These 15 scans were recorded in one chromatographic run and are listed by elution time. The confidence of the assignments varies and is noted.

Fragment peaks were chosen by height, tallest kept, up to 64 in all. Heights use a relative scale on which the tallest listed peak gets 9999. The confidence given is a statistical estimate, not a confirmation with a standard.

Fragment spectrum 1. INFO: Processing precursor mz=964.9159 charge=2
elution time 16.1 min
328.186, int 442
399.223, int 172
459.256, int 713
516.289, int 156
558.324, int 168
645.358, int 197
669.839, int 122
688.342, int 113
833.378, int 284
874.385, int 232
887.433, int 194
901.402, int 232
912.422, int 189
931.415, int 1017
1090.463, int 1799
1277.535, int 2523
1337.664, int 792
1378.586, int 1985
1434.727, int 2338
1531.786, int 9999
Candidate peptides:
#1 AM[Oxidation]GSSVTWC[Carbamidomethyl]GDAGDAQAAR picked at isotope +2	90%
Mods: oxidation on M2 and carbamidomethylation on C9
Formula: C76H119N25O30S2
Bonds covered: 6 of 18
Neutral mass: 1927.817 Da (M+2 peak)
Order not fixed by the main ion series: A1-V6, W8-C9, D11-A12, G13-D14, A15-R19
Identified fragments:
- y12, 1277.535
- y13, 1378.586
- y10, 931.415
- y9, 874.385
- y5, 516.289
- y7, 688.342

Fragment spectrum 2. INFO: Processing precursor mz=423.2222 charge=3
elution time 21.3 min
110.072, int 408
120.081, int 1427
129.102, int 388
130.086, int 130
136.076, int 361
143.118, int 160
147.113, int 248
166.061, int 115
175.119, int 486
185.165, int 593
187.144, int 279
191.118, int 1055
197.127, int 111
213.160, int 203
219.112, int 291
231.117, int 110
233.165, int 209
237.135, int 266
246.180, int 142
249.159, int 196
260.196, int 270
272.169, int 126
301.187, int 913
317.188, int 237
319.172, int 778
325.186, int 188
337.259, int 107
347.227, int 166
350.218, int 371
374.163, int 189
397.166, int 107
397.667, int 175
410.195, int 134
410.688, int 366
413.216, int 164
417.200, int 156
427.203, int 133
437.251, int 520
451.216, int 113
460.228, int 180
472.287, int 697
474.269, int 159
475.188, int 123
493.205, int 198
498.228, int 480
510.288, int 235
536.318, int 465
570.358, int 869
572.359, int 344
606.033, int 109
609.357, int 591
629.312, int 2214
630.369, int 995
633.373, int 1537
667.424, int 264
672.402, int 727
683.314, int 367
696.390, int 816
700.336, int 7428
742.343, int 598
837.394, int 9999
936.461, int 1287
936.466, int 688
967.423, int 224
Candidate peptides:
#1 AFIVHAD[Dehydrated]NVGSR	85%
#2 another sequence or form	15%
Mods: dehydration on D7
Formula: C56H86N18O16
Precursor mass error: -1.7 ppm
Bonds covered: 6 of 11
Neutral mass: 1266.645 Da
Order not fixed by the main ion series: A1-F2, A6-V9, G10-S11
Identified fragments:
- y8, 837.394
- y7, 700.336
- imm(F), 120.081
- a2, 191.118
- y3, 319.172
- y9, 936.466
- internal IV-CO, 185.165
- y1, 175.119
- imm(H), 110.072
- internal IVH, 350.218
- y7-NH3, 683.314
- y8-NH3^2+, 410.688
- b2, 219.112
- internal VH, 237.135
- internal IV, 213.160
- y9-NH3^2+, 460.228
- b8-NH3^2+, 417.200
- y8-H2O^2+, 410.195

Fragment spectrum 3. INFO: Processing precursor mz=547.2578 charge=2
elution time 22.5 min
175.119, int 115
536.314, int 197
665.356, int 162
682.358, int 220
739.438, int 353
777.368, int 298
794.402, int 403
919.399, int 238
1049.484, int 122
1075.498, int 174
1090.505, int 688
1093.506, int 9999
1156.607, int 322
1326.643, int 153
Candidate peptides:
#1 C[Pyro-carbamidomethyl]REEFLTR	40%
#2 another sequence or form	60%
Neutral mass: 1092.501 Da
Identified fragments:
- precursor, 1093.506
- y6, 794.402
- y6-NH3, 777.368
- b7, 919.399
- y4, 536.314
- y5, 665.356
- y1, 175.119

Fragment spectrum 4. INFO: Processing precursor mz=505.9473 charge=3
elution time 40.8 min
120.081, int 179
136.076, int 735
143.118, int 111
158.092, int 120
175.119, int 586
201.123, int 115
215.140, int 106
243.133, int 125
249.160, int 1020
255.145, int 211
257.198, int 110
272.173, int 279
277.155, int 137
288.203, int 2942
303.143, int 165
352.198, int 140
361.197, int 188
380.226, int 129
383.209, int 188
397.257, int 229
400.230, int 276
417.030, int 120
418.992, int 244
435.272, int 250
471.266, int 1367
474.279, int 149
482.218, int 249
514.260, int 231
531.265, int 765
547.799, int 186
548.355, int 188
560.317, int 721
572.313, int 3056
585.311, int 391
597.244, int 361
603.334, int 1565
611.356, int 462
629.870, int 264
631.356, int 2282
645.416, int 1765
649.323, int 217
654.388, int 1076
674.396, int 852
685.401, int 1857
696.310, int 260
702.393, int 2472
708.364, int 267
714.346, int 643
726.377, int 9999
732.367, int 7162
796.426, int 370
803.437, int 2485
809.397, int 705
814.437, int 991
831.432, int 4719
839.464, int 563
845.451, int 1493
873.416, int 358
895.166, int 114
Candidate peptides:
#1 [Formyl]-RVIYAAELTAQPR	80%
#2 another sequence or form	20%
Neutral mass: 1514.820 Da
Identified fragments:
- b7, 831.432
- y5, 572.313
- a7, 803.437
- b6, 702.393
- b5, 631.356
- y6, 685.401
- y4, 471.266
- y7, 814.437
- a6, 674.396
- imm(Y), 136.076
- b4, 560.317
- y1, 175.119
- y7-H2O, 796.426
- y2, 272.173
- y3, 400.230
- b3, 397.257
- y2-NH3, 255.145
- y3-NH3, 383.209
- b3-NH3, 380.226
- y1-NH3, 158.092

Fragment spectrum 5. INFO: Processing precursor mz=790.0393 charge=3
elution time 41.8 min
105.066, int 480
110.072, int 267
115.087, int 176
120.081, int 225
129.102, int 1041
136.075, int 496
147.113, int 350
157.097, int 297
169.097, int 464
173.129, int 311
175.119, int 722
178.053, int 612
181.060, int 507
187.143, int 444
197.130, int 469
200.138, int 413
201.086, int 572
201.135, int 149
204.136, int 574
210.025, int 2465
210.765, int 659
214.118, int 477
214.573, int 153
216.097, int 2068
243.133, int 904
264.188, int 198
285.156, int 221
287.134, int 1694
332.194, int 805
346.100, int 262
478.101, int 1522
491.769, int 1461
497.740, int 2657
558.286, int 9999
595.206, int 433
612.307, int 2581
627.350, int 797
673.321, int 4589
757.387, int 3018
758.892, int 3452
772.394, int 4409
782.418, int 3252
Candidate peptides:
#1 SQAELDAELEGYM[Oxidation]LKDPEQGK picked at isotope +1	90%
Mods: oxidation on M13
Formula: C100H159N25O39S
Bonds covered: 7 of 20
Neutral mass: 2367.096 Da (M+1 peak)
Order not fixed by the main ion series: S1-Q2, E4-K15, P17-E18
Identified fragments:
- y5, 558.286
- y6, 673.321
- b2, 216.097
- b3, 287.134
- y1-H2O, 129.102
- y3, 332.194
- y2, 204.136
- imm(Y), 136.075
- y1, 147.113

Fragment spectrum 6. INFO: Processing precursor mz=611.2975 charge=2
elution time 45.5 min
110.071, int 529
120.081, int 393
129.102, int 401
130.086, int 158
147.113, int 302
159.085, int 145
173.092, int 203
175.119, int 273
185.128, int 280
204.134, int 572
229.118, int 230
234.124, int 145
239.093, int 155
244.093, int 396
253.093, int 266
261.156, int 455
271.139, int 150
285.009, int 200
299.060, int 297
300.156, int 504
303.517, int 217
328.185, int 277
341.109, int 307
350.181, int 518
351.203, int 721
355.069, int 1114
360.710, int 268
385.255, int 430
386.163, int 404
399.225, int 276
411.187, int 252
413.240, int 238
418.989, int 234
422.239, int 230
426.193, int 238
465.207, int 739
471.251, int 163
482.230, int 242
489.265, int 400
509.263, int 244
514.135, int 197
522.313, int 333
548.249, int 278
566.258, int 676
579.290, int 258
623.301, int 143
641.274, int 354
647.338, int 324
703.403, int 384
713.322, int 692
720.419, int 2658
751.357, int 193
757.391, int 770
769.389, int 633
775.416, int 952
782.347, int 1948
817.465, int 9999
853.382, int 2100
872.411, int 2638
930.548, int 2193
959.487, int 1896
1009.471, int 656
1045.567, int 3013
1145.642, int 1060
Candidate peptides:
#1 [Formyl]-ALHDTFSAFGK	85%
#2 another sequence or form	15%
Mods: formylation on the N-terminus
Formula: C56H80N14O17
Precursor mass error: -1.8 ppm
Bonds covered: 9 of 10
Neutral mass: 1220.580 Da
Order not fixed by the main ion series: A1-L2
Identified fragments:
- y8, 872.411
- b8-H2O, 853.382
- b7-H2O, 782.347
- y7, 757.391
- b4, 465.207
- y3, 351.203
- b6, 713.322
- b5, 566.258
- y9, 1009.471
- y2, 204.134
- imm(H), 110.071
- b3, 350.181
- y1-H2O, 129.102
- imm(F), 120.081
- y1, 147.113
- a2, 185.128
- b5-H2O, 548.249
- y5, 509.263
- y4, 422.239
- y1-NH3, 130.086

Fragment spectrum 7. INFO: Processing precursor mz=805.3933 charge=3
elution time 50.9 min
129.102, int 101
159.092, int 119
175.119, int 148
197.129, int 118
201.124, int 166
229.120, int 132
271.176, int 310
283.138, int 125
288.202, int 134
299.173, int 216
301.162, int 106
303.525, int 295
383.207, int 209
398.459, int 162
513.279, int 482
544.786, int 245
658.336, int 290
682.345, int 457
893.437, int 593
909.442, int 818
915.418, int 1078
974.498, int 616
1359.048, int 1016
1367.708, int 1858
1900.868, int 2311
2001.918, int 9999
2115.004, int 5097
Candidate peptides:
#1 GAGLITAAEEAAAREEQQQQGER picked at isotope +1	60%
#2 KEDDGDQRPVRGM[Oxidation]NGSDRPLR	10%
#3 another sequence or form	30%
Neutral mass: 2413.158 Da (M+1 peak)
Identified fragments (best match):
- y18, 2001.918
- y19, 2115.004
- y17, 1900.868
- y16^2+, 915.418
- a4, 271.176
- b4, 299.173
- y1, 175.119

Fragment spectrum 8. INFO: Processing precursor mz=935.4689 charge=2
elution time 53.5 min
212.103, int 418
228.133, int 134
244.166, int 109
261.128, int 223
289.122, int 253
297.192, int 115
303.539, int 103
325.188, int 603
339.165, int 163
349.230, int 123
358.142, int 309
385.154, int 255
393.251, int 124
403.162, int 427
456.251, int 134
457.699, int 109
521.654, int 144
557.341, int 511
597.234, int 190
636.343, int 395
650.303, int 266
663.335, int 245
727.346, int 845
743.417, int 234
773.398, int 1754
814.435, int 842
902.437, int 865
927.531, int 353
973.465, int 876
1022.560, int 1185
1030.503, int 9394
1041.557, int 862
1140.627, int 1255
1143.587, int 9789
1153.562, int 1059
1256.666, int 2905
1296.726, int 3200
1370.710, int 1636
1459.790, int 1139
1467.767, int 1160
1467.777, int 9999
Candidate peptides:
#1 [Formyl]-M[Oxidation]LNPNIIGAEHYNIAR	75%
#2 another sequence or form	25%
Neutral mass: 1868.923 Da
Identified fragments:
- y10, 1143.587
- y9, 1030.503
- y11, 1256.666
- y6, 773.398
- y12, 1370.710
- y13, 1467.767
- y7, 902.437
- b6, 727.346
- internal LNP, 325.188
- b3, 403.162
- internal NP, 212.103
- y5, 636.343
- b3-H2O, 385.154
- b2, 289.122
- a2, 261.128
- b5-NH3, 597.234
- b3-CH4SO, 339.165
- internal LN, 228.133
- y4-NH3, 456.251

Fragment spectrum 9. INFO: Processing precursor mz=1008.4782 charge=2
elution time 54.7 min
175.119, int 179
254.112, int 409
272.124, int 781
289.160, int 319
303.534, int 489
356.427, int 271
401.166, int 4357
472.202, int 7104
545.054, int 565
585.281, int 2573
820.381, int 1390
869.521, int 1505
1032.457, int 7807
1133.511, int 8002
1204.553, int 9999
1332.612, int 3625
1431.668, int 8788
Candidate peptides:
#1 [Formyl]-GSVEAIVQATPDEVSSENR	80%
#2 another sequence or form	20%
Neutral mass: 2014.942 Da
Identified fragments:
- y11, 1204.553
- y13, 1431.668
- y10, 1133.511
- y9, 1032.457
- b5, 472.202
- b4, 401.166
- y12, 1332.612
- b6, 585.281
- y7, 820.381
- b3, 272.124
- b3-H2O, 254.112
- y2, 289.160
- y1, 175.119

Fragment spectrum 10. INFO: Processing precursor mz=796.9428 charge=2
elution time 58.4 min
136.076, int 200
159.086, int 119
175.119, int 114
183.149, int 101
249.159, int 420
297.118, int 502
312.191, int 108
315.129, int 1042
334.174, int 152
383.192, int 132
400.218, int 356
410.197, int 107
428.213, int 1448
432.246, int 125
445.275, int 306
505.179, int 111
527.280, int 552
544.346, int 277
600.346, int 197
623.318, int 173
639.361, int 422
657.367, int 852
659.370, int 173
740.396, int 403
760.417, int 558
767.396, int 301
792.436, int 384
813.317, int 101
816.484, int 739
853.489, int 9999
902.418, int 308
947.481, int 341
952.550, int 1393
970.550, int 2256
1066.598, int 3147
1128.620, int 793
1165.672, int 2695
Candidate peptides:
#1 [Formyl]-TGQIVNVPVGPGTLGR	80%
#2 another sequence or form	20%
Neutral mass: 1591.871 Da
Identified fragments:
- y9, 853.489
- y11, 1066.598
- y12, 1165.672
- b4, 428.213
- y10, 952.550
- b3, 315.129
- y7, 657.367
- b5, 527.280
- b3-H2O, 297.118
- y7-H2O, 639.361
- b7, 740.396
- a4, 400.218
- y6, 600.346
- b6-H2O, 623.318
- y1, 175.119

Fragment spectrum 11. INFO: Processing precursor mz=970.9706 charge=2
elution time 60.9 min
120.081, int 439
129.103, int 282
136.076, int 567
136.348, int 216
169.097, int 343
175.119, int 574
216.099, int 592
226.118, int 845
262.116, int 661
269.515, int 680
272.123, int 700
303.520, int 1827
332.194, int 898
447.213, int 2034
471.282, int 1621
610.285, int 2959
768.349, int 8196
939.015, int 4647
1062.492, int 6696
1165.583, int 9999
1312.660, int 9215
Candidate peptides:
#1 EAAANTAFNAIVSAYN[Deamidated]ANK	75%
#2 EAAANTAFNAIVSAYNAN[Deamidated]K	15%
Neutral mass: 1939.927 Da
Identified fragments (best match):
- y11, 1165.583
- y12, 1312.660
- y7, 768.349
- y5, 610.285
- y4, 447.213
- y3, 332.194
- b3, 272.123
- internal FN, 262.116
- internal NT, 216.099
- imm(Y), 136.076
- imm(F), 120.081
- y1-H2O, 129.103

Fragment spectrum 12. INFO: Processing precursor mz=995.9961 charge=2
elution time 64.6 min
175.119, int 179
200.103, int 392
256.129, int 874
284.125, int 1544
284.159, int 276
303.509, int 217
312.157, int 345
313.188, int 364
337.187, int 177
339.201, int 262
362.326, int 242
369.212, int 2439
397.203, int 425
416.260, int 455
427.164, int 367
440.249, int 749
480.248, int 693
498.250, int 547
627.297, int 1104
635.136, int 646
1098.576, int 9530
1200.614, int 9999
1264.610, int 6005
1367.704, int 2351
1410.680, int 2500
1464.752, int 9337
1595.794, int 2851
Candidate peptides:
#1 PADLTEVSTEALM[Oxidation]AEIQR picked at isotope +1	90%
Mods: oxidation on M13
Formula: C83H140N22O32S
Bonds covered: 7 of 17
Neutral mass: 1989.978 Da (M+1 peak)
Order not fixed by the main ion series: P1-D3, S8-E15, I16-Q17
Identified fragments:
- y11-CH4SO, 1200.614
- y11, 1264.610
- a4, 369.212
- b3, 284.125
- b6, 627.297
- a3, 256.129
- b5-H2O, 480.248
- b5, 498.250
- y3, 416.260
- b4, 397.203
- y1, 175.119

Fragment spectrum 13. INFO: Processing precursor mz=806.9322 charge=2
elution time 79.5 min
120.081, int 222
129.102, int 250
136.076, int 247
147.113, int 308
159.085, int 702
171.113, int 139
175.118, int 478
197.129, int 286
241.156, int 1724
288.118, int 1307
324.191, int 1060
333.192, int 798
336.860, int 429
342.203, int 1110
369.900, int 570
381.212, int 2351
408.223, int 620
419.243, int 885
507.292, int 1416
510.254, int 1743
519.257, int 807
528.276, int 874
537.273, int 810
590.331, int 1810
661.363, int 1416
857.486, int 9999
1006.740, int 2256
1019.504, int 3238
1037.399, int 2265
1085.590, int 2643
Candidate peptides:
#1 [Formyl]-VLTGEVEPVAGTVWK	85%
#2 another sequence or form	15%
Mods: formylation on the N-terminus
Formula: C74H117N17O23
Precursor mass error: -0.6 ppm
Bonds covered: 8 of 14
Neutral mass: 1611.850 Da
Order not fixed by the main ion series: V1-L2, G4-E5, V6-E7, P8-V9, G11-V13
Identified fragments:
- y8, 857.486
- y10, 1085.590
- b4-H2O, 381.212
- y5, 590.331
- b5-H2O, 510.254
- b2, 241.156
- y6, 661.363
- internal TGE, 288.118
- b3, 342.203
- b3-H2O, 324.191
- y2, 333.192
- y1, 147.113
- internal PV, 197.129
- y1-H2O, 129.102
- internal VA, 171.113

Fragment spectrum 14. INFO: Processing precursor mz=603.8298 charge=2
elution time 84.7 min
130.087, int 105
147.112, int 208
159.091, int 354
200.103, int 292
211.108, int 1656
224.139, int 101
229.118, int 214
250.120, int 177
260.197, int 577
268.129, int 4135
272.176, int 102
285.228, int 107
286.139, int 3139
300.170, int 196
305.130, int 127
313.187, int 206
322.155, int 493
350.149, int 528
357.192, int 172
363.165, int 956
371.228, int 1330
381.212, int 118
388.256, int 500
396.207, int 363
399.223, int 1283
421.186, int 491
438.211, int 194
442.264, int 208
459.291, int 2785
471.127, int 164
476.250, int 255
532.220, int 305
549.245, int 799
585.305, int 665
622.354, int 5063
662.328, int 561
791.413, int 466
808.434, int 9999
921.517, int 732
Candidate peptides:
#1 [Formyl]-VTGLWYAQLK	90%
Mods: formylation on the N-terminus
Formula: C58H87N13O15
Precursor mass error: +0.5 ppm
Bonds covered: 8 of 9
Neutral mass: 1205.645 Da
Order not fixed by the main ion series: V1-T2
Identified fragments:
- y6, 808.434
- y5, 622.354
- b3-H2O, 268.129
- b3, 286.139
- y4, 459.291
- b2-H2O, 211.108
- y3-NH3, 371.228
- b4, 399.223
- internal YAQ, 363.165
- internal WYAQ, 549.245
- y7, 921.517
- b5, 585.305
- y2, 260.197
- internal WY, 350.149
- y3, 388.256
- internal WY-CO, 322.155
- internal WYA, 421.186
- y6-NH3, 791.413
- y6-NH3^2+, 396.207
- imm(W), 159.091
- internal AQ, 200.103
- internal YAQL, 476.250
- b2, 229.118
- y4-NH3, 442.264
- y1, 147.112
- internal AQL, 313.187
- internal LW, 300.170
- internal GLW, 357.192
- b4-H2O, 381.212
- y1-NH3, 130.087
- internal LW-CO, 272.176

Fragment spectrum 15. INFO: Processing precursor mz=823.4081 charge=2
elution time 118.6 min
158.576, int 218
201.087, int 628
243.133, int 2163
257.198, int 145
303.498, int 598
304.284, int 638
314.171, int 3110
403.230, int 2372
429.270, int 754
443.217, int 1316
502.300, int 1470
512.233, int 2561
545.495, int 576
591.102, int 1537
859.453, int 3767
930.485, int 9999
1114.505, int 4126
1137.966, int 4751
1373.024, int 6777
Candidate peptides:
#1 [Formyl]-TIAEC[Carbamidomethyl]LADELVNAAK	85%
#2 another sequence or form	15%
Mods: formylation on the N-terminus and carbamidomethylation on C5
Formula: C69H116N18O26S
Precursor mass error: -0.8 ppm
Bonds covered: 7 of 14
Neutral mass: 1644.802 Da
Order not fixed by the main ion series: T1-I2, C5-L6, D8-L10, N12-K15
Identified fragments:
- y9, 930.485
- y8, 859.453
- b3, 314.171
- y4, 403.230
- b2, 243.133
- y5, 502.300
- b4, 443.217
- internal AE, 201.087

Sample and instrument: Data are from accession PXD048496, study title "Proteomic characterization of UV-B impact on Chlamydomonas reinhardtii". The sample material stems from Chlamydomonas reinhardtii. Sample conditions: material: cells, membrane-enriched pellet; treatment: control (UV-B blocked); time: 16 h; medium: High Salt Medium. Digestion of the proteins employed trypsin. Analysis was carried out on Q Exactive HF.